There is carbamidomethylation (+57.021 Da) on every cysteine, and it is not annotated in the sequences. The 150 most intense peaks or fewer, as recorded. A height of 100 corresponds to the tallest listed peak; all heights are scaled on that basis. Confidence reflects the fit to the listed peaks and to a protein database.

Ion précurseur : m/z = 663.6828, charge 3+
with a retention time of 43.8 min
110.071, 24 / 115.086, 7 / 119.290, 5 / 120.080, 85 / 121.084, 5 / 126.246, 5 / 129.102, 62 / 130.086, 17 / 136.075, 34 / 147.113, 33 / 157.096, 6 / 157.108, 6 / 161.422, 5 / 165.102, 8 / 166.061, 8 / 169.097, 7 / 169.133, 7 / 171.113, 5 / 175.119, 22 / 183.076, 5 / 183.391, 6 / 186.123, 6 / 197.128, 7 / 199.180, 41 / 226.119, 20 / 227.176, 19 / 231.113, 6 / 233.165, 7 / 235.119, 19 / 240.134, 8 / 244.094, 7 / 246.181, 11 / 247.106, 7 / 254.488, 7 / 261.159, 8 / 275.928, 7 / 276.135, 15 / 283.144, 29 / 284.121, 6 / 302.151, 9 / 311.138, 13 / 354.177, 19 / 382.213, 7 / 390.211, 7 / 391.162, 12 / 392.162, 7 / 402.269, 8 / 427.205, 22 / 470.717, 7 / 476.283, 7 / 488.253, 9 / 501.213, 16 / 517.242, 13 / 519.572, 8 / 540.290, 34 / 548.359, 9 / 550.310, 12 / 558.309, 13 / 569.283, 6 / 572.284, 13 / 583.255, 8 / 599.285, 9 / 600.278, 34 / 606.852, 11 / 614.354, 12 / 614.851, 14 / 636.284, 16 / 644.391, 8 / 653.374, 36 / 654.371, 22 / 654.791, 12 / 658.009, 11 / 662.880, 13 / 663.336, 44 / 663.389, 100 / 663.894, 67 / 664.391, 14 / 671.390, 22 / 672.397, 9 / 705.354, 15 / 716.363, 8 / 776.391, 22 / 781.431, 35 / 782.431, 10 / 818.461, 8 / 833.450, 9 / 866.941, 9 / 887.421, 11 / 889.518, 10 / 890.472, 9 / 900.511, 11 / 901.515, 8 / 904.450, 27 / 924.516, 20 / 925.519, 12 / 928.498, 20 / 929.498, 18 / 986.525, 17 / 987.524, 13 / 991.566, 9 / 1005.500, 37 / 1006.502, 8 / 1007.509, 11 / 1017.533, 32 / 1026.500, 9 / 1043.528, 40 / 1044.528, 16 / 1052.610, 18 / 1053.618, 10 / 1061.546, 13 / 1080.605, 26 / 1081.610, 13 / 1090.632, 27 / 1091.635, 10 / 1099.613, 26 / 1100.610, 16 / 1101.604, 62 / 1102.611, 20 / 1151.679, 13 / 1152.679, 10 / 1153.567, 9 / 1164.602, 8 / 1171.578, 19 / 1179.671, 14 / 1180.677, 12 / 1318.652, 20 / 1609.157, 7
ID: KQMGIIFQDFQLLHDR, 0.99
Explained intensity: 27%; Backbone bonds with an ion: 11 of 15; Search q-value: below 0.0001; Neutral mass: 1988.027 Da; Residues the ladder does not order: K1-Q2, M3-I5, H14-D15
Peak labels: 110.071 Imm-H, 120.080 b2-H2O++, 157.108 y1-H2O, 175.119 y1, 240.134 b2-NH3, 302.151 internal-MGI, 382.213 y6-H2O++, 391.162 internal-FQD, 427.205 y3, 540.290 y4, 558.309 b5, 653.374 y5, 654.371 y5 iso1, 658.009 parent-NH3+++, 671.390 b6, 672.397 b6 iso1, 781.431 y6, 782.431 y6 iso1, 818.461 b7, 866.941 y14++, 928.498 y7, 929.498 y7 iso1, 1026.500 y8-NH3, 1043.528 y8, 1044.528 y8 iso1, 1061.546 b9, 1153.567 y9-H2O, 1171.578 y9, 1318.652 y10

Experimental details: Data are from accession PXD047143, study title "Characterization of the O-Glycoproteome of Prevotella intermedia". Organism: Prevotella intermedia ATCC 25611 = DSM 20706. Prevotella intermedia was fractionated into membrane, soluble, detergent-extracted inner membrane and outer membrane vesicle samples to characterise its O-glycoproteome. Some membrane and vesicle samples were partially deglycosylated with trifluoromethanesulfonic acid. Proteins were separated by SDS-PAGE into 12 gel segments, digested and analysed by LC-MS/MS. The sample: strain: ATCC 25611. The sample was digested using trypsin. MS instrument: Orbitrap Fusion Lumos.